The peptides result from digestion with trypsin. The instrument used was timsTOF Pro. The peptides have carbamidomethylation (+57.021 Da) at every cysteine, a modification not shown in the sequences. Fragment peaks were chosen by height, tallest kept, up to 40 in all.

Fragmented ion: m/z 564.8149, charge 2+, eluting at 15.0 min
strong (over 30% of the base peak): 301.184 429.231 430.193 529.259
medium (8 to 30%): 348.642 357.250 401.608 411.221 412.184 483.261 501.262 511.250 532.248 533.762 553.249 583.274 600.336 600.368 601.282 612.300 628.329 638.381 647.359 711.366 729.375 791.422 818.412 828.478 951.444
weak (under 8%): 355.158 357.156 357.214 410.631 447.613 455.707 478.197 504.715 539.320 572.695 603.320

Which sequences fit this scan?
GDKEVVTVPGK
Confidence: firm, 99%
Also possible: none

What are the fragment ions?
y3 301.184, int. KEV 357.214, b4-H2O 412.184, int. EVVT 429.231, b4 430.193, a5 501.262, b5-H2O 511.250, b5 529.259, a6 600.336, y6 600.368, b6 628.329, b7-H2O 711.366, b7 729.375, y8 828.478

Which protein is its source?
Complement component 4 (A0A8C7U7L7, Oncorhynchus mykiss), residues 873 to 883 (not unique: other genes encoding it, 2).

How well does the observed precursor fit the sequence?
The theoretical m/z is 564.8166, which gives an error of -3.0 ppm.

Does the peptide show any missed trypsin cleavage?
Cleavage was missed after K3, for a total of 1.

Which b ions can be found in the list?
b4, b5, b6 and b7.